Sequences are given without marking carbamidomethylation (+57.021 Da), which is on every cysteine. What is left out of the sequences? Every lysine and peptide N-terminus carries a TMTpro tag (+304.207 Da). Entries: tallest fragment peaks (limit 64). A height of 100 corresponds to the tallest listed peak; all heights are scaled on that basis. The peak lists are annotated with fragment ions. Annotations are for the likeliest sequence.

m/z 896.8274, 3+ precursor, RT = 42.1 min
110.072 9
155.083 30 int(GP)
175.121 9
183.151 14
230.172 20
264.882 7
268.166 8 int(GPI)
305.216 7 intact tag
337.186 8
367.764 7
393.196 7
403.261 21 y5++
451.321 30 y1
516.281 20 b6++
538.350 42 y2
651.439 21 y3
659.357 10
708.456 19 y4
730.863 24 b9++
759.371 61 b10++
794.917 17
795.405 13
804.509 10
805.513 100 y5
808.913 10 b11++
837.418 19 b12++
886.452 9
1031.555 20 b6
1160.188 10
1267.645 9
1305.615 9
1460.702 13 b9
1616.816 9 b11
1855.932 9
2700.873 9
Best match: RTPQEDQWDGVGPIPGLSK [99%]
Chemical formula: C107[13C]14H192N28[15N]4O36 | Calculated monoisotopic mass: 2687.4528 Da | Mass error: +2.8 ppm | Matched intensity: 71% | Cleavages seen: 10 of 18 | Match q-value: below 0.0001 | From protein: Plakophilin-4 (Pkp4, Q68FH0) | Protein's organism: Mus musculus | Measured neutral mass: 2687.460 Da

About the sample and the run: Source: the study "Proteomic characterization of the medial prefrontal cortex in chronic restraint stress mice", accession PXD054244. This sample is of Mus musculus origin. Protease used: trypsin. Measurements were performed with Orbitrap Fusion Lumos as the instrument.